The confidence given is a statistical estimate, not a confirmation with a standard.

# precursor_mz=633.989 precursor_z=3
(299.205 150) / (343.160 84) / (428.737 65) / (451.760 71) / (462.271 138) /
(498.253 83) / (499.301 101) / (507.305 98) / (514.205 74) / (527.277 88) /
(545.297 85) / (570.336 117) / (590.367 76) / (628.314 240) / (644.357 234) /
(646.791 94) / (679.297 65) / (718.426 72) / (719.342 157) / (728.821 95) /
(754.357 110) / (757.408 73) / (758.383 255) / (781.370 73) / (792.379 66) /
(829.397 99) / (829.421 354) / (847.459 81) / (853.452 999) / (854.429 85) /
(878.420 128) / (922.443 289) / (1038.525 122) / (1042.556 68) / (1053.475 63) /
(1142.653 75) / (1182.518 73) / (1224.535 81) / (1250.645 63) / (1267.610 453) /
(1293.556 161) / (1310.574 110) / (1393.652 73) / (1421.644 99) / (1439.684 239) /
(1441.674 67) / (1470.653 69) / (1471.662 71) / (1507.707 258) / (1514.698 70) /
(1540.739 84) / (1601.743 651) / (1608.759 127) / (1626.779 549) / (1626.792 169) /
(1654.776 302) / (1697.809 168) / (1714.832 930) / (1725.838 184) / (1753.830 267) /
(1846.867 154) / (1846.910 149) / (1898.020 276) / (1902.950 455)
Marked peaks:
- y5, 644.357
- y7, 922.443
- y8, 1053.475
- y9, 1182.518
- y10, 1310.574
- y12, 1601.743
- y13, 1714.832
- b3, 299.205
- b4, 462.271
- b5, 590.367
- b6, 718.426
- b7, 847.459
- b11, 1393.652
- b12, 1507.707
- b12++, 754.357
- b13, 1654.776
- b14, 1753.830
- y10-NH3, 1293.556
- y10-H2O++, 646.791
- y11-NH3, 1421.644
- y12-H2O++, 792.379
- y13-NH3, 1697.809
- a13, 1626.779
- a14, 1725.838
- prec-NH3+++, 628.314
- DHNF internal, 514.205
ID: GKLYKQEMYDHNFVK
Assignment confidence: confident, 99%
Formula: C87H130N22O24S | Share of listed intensity explained: 48% | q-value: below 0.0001 | Species: Chryseobacterium nematophagum | Measured neutral mass: 1898.945 Da | Stretches of unproven order: G1-K2, Y9-D10
Probably mixed in: VENAPADAPNIR (2+), giving b3 343.160, y4 499.301, y5 570.336, y8 853.452

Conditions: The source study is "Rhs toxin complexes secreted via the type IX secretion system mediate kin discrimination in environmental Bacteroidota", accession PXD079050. The sample was prepared from Chryseobacterium nematophagum. Recorded for this sample: material: culture supernatant (secreted proteins); genotype: wild type; time: overnight culture; extract: TCA precipitation. Protease for the digest: trypsin. Which instrument? timsTOF HT.